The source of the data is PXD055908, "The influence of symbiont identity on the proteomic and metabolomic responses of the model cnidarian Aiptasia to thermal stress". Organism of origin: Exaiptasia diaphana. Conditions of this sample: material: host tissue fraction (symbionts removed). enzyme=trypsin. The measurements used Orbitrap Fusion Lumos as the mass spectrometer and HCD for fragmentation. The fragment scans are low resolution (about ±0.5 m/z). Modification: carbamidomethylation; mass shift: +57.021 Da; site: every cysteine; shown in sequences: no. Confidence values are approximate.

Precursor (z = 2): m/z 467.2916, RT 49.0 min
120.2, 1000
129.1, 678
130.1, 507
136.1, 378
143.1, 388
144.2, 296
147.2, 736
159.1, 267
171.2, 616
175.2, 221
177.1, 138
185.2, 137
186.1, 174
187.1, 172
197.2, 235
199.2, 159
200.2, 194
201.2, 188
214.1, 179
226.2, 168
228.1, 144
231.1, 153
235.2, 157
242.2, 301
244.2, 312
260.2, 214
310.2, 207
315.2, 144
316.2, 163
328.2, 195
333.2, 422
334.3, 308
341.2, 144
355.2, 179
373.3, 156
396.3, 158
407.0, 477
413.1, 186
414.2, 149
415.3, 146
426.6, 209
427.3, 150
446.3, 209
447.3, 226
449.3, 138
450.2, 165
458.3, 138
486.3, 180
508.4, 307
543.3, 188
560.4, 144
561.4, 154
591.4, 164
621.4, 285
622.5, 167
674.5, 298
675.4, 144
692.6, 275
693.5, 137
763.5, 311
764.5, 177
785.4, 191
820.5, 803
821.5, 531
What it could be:
  LGAALTFLK	secure, 99%
Mods: none
Molecular formula: C45H76N10O11
Mass error: -0.9 ppm
Matched intensity: 44%
Bonds covered: 7 of 8
Taxon: Exaiptasia diaphana
Order not shown by the fragments: T6-F7
Interpreted peaks:
147.2,y1 +K
260.2,y2 +L
508.4,y4 +TF
621.4,y5 +L
692.6,y6 +A
763.5,y7 +A
820.5,y8 +G
171.2,b2 +LG
242.2,b3 +A
674.5,b7
129.1,y1-18
143.1,a2
214.1,a3
458.3,precursor-18^2
120.2,imm F
693.5,y6 isotope
764.5,y7 isotope
821.5,y8 isotope